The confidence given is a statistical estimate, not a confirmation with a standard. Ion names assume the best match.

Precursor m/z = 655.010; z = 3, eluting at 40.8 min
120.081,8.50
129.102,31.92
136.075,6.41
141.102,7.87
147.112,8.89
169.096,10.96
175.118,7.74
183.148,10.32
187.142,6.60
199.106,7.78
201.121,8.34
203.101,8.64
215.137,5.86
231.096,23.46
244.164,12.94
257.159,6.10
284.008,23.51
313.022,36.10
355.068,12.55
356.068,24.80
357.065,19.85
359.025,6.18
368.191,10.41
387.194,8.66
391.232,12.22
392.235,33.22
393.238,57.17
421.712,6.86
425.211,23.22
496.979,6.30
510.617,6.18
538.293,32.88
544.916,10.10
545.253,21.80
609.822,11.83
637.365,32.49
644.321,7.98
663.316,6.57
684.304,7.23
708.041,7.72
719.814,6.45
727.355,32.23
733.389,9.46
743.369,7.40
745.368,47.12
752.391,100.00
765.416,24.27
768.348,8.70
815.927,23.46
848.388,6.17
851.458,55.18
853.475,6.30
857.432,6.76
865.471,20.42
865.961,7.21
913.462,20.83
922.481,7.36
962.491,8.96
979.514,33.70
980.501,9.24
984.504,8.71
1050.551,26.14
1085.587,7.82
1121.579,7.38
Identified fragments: {"175.118": "y1 +R", "425.211": "y3 +YS", "538.293": "y4 +L", "637.365": "y5 +V", "752.391": "y6 +D", "851.458": "y7 +V", "979.514": "y8 +Q", "1050.551": "y9 +A", "1121.579": "y10 +A", "609.822": "y11^2 +P", "545.253": "b5", "644.321": "b6 +V", "745.368": "b7 +T", "421.712": "b8^2 +P", "913.462": "b9 +A", "984.504": "b10 +A", "368.191": "y6-17^2", "962.491": "y8-17", "815.927": "y15-18^2", "727.355": "b7-18", "141.102": "internal-PA-28", "169.096": "internal-PA", "199.106": "internal-TP", "201.121": "internal-VT", "203.101": "internal-TE-28", "231.096": "internal-TE", "136.075": "Imm-Y"}
Candidate sequences:
1) Q(deam)GKTEVTPAAQVDVLYSR	0.99
Explained intensity: 54%
Protein match: Lck-interacting transmembrane adapter 1 (LIME1, Q9H400)
Location: 185-202
Observed mass: 1962.008 Da

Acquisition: The sample is from Homo sapiens. Fragmentation mode: HCD.